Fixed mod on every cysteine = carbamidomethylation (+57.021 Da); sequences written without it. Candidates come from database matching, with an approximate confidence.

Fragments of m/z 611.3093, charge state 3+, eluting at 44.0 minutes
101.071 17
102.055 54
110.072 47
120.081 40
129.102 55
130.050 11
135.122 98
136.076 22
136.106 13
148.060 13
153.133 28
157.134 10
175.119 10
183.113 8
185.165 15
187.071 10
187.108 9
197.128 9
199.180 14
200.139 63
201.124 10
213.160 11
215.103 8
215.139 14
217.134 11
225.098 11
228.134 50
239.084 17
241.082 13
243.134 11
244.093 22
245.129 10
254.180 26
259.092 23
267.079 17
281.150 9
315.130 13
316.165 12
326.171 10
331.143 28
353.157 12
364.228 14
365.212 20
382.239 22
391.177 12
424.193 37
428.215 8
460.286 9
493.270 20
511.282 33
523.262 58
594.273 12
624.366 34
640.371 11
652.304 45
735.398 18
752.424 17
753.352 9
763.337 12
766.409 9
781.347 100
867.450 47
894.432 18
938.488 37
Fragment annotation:
* 781.347 = b7
* 135.122 = y1-H2O
* 523.262 = b5
* 102.055 = E immonium
* 867.450 = y7
* 110.072 = H immonium
* 652.304 = b6
* 938.488 = y8
* 424.193 = b4
* 624.366 = y5
* 511.282 = y4
* 153.133 = y1
* 254.180 = y2
* 259.092 = EE internal
* 382.239 = y3
* 244.093 = DQ internal
* 365.212 = y3-NH3
* 493.270 = y4-H2O
* 894.432 = b8
* 735.398 = y6-NH3
* 101.071 = Q immonium
* 752.424 = y6
* 364.228 = y3-H2O
* 215.139 = EL-CO internal
* 315.130 = ADQ internal
* 136.106 = y1-NH3
* 241.082 = EE-H2O internal
* 353.157 = b3
* 763.337 = b7-H2O
* 391.177 = b7 2+
* 243.134 = EL internal
* 225.098 = b2
* 187.071 = AD internal
* 753.352 = a7
* 428.215 = QAVE internal
Candidates, best first:
1. HSQAVEELADQLEQTK[Label:13C(6)]: 0.99
Mods: a heavy SILAC label on K16
Formula: C70[13C]6H124N22O30
Calculated mass: 1830.9055 Da
Precursor error: +0.3 ppm
Bonds covered: 14 of 15
Protein: Myosin-9 (Myh9, Q8VDD5)
Location: 1194-1209
Taxon: Mus musculus
Precursor neutral mass: 1830.906 Da
Residues whose order the peaks leave open: H1-S2

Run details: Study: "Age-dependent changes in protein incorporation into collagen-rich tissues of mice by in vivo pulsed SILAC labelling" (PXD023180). Sample source (organism): Mus musculus. Conditions of this sample: treatment: pulsed SILAC heavy lysine diet. The digesting enzyme was trypsin. The spectra were recorded with HCD fragmentation.